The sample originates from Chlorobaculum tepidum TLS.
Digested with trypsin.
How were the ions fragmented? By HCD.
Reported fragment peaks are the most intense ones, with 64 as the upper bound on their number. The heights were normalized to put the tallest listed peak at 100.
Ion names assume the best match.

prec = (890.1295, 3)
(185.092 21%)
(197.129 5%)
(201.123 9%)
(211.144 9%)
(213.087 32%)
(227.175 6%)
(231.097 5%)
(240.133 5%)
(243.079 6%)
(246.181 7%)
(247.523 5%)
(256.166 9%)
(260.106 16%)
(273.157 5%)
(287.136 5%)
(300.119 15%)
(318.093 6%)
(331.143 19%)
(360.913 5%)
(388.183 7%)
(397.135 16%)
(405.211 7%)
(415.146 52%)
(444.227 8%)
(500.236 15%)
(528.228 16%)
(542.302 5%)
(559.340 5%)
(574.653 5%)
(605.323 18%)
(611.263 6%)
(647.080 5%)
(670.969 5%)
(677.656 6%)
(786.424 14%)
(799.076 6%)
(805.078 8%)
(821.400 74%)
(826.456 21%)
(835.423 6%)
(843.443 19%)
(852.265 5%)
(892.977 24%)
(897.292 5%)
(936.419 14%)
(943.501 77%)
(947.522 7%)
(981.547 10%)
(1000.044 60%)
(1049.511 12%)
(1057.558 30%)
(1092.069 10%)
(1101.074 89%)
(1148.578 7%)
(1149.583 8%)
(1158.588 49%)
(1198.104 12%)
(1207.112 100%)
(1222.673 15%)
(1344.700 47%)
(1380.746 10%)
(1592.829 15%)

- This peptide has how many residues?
  The peptide is 25 residues long.

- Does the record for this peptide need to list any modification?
  No, none.

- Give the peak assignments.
  405.21 [y3 +TER] | 605.32 [y5 +TV] | 821.40 [y7 +SE] | 936.42 [y8 +D] | 1049.51 [y9 +L] | 1148.58 [y10 +V] | 1344.70 [y12 +PV] | 786.42 [y14++ +AR] | 843.44 [y15++ +N] | 892.98 [y16++ +V] | 943.50 [y17++ +T] | 1000.04 [y18++ +I] | 1057.56 [y19++ +D] | 1101.07 [y20++ +S] | 1158.59 [y21++ +D] | 1207.11 [y22++ +P] | 805.08 [y22+++] | 256.17 [b3 +AAL] | 287.14 [y2-NH3] | 388.18 [y3-NH3] | 1092.07 [y20-H2O++] | 1149.58 [y21-H2O++] | 1198.10 [y22-H2O++] | 185.09 [internal PD-CO] | 197.13 [internal PV] | 201.12 [internal TV] | 211.14 [internal LP] | 213.09 [internal PD] | 231.10 [internal ET] | 300.12 [internal PDS] | 318.09 [internal DSD] | 415.15 [internal PDSD] | 528.23 [internal PDSDI]

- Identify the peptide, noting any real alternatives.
  AALPDSDITVNARPVVLDSETVTER
Assignment confidence: 0.99
Next best: -